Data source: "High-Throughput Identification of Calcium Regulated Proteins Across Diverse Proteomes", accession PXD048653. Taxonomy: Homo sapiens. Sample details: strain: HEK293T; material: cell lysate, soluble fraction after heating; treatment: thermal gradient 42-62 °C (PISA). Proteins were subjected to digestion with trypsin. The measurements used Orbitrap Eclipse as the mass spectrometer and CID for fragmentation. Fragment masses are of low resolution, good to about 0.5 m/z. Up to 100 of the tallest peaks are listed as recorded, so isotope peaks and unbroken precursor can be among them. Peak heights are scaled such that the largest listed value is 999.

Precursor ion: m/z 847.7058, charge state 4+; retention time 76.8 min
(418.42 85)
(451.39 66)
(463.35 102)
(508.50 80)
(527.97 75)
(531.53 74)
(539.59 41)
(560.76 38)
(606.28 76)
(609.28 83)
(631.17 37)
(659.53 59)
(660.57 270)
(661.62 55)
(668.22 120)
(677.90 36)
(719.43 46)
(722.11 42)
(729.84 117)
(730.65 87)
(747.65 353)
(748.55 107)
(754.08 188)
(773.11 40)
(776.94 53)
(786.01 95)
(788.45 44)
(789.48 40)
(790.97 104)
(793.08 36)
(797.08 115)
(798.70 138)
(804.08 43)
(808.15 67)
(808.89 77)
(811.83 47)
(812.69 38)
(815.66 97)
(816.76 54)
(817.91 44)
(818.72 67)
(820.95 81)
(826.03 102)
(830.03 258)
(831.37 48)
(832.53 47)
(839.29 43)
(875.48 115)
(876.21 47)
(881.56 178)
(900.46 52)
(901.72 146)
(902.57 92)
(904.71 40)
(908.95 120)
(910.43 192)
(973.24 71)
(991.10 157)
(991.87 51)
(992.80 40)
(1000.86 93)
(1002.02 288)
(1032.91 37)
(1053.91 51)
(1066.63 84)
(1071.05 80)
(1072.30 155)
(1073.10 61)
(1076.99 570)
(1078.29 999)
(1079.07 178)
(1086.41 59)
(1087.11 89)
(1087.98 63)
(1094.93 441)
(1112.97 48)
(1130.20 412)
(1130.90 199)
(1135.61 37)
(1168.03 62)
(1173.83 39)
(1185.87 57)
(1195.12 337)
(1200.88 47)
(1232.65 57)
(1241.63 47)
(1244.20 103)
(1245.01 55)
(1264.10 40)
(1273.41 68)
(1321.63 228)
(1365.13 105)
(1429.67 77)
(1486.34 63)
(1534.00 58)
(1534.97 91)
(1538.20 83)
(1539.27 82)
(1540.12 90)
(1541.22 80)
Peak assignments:
| m/z | ion |
|---|---|
| 463.35 | y9^2 |
| 908.95 | y14^2 |
| 973.24 | y15^2 +E |
| 668.22 | y16^3 +G |
| 1094.93 | y18^2 +GE |
| 1130.20 | y19^2 +A |
| 754.08 | y19^3 |
| 797.08 | y20^3 +E |
| 1244.20 | y21^2 +V |
| 830.03 | y21^3 |
| 1321.63 | y23^2 +PG |
| 881.56 | y23^3 |
| 1365.13 | y24^2 +S |
| 910.43 | y24^3 |
| 991.10 | y26^3 +LE |
| 418.42 | b1 +[TMTpro]-L |
| 531.53 | b2 +L |
| 660.57 | b3 +E |
| 747.65 | b4 +S |
| 901.72 | b6 +PG |
| 1000.86 | b7 +V |
| 1200.88 | b9 +EA |
| 1072.30 | b26^3 |
| 1002.02 | y16^2 or b24^3 |
| 661.62 | b3 M+1 |
| 748.55 | b4 M+1 |
| 902.57 | b6 M+1 |
Best match: [TMTpro]-LLESPGVEAGEGEAEK[TMTpro]EEAGAQGRPLR 0.99
PTMs: a TMTpro tag on the N-terminus and a TMTpro tag on K16 | Error: +0.4 ppm | Intensity explained: 41% | Cleavages seen: 13 of 26 | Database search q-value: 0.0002 | Organism: Homo sapiens | Precursor neutral mass: 3386.794 Da